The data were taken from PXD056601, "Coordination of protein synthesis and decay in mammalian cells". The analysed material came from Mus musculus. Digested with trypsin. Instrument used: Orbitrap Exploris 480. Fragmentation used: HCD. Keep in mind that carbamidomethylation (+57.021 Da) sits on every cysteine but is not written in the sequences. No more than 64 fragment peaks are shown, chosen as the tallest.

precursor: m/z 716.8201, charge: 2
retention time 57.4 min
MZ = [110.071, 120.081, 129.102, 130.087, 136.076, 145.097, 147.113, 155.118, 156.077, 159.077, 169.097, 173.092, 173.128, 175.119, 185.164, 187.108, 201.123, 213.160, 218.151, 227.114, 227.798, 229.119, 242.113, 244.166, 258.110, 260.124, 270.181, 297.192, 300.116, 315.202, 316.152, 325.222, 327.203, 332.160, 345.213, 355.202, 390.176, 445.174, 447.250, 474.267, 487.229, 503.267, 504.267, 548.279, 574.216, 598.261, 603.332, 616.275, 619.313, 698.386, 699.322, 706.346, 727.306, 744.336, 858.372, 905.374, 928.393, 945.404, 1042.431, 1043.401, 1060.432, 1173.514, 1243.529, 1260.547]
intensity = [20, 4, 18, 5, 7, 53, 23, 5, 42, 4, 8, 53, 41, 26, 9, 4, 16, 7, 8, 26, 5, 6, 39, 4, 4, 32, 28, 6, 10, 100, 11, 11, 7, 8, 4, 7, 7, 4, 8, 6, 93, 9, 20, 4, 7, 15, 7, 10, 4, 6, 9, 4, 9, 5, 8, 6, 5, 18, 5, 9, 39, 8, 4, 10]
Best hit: TASIDSNQEPYAH
ID confidence: 99%
PTMs: none
Elemental formula: C60H89N17O24
Theoretical neutral mass: 1431.6266 Da
Intensity explained: 60%
Cleavages seen: 11 of 12
Precursor neutral mass: 1431.626 Da
Peptide ends: one end was not made by the enzyme
Residues whose order the peaks leave open: T1-A2
Ion assignments: 487.23 -> y4 | 145.10 -> a2 | 173.09 -> b2 | 156.08 -> y1 | 173.13 -> SI-28 internal | 242.11 -> b3-18 | 1060.43 -> y9 | 260.12 -> b3 | 227.11 -> y2 | 110.07 -> immonium H | 945.40 -> y8 | 201.12 -> SI internal | 598.26 -> y5-18 | 316.15 -> SID internal | 616.28 -> y5 | 1260.55 -> y11 | 1043.40 -> y9-17 | 727.31 -> y6-17 | 332.16 -> PYA internal | 858.37 -> y7 | 1173.51 -> y10 | 136.08 -> immonium Y | 390.18 -> y3 | 229.12 -> ID internal | 928.39 -> b9-18 | 744.34 -> y6 | 1243.53 -> y11-17 | 159.08 -> AS internal | 258.11 -> QE internal